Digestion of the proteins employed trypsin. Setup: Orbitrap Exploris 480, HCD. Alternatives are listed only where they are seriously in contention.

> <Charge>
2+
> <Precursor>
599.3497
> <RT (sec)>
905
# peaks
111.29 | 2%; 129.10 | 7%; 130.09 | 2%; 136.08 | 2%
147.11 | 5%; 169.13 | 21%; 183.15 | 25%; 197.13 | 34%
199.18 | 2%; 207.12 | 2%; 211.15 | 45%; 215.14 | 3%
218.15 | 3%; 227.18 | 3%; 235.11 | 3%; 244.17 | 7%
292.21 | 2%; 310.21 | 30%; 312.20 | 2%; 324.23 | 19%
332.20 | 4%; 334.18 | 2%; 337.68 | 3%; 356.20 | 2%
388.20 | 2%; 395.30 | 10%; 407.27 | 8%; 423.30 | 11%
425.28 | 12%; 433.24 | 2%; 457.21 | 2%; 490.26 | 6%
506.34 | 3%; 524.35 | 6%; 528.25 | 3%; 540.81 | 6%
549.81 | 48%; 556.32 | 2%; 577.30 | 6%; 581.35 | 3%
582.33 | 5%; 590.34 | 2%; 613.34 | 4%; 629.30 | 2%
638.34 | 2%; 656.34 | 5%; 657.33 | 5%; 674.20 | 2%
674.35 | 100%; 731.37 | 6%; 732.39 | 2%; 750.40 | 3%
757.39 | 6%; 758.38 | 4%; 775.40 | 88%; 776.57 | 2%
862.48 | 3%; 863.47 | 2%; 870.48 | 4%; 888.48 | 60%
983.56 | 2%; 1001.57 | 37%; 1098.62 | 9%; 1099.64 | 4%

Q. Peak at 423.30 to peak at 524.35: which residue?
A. Gap 101.05: threonine (T), residue mass 101.05.

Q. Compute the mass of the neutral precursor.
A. 1196.685 Da, i.e. (m/z − 1.00728) × 2.

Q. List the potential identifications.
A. VPLITPSGTNAK
Confidence in the match: firm
Other possibilities: none in contention

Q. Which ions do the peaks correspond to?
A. 129.10 (y1-H2O) | 130.09 (y1-NH3) | 147.11 (y1) | 169.13 (a2) | 183.15 (PL-CO internal) | 197.13 (b2) | 199.18 (LI-CO internal) | 211.15 (PL internal) | 215.14 (IT internal) | 218.15 (y2) | 227.18 (LI internal) | 292.21 (b3-H2O) | 310.21 (b3) | 312.20 (ITP internal) | 324.23 (PLI internal) | 332.20 (y3) | 337.68 (y7 2+) | 388.20 (y8 2+) | 395.30 (a4) | 423.30 (b4) | 425.28 (PLIT internal) | 433.24 (y4) | 457.21 (PSGTN internal) | 490.26 (y5) | 506.34 (b5-H2O) | 524.35 (b5) | 540.81 (y11-H2O 2+) | 549.81 (y11 2+) | 577.30 (y6) | 590.34 (prec-H2O 2+) | 656.34 (y7-H2O) | 657.33 (y7-NH3) | 674.35 (y7) | 757.39 (y8-H2O) | 758.38 (y8-NH3) | 775.40 (y8) | 870.48 (y9-H2O) | 888.48 (y9) | 983.56 (y10-H2O) | 1001.57 (y10) | 1098.62 (y11)

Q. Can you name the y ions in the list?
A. y1, y2, y3, y4, y5, y6, y7, y8, y9, y10 and y11.

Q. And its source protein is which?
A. Extracellular ligand-binding receptor (DEACI_0435, A0A8S0XAH4), residues 128 to 139.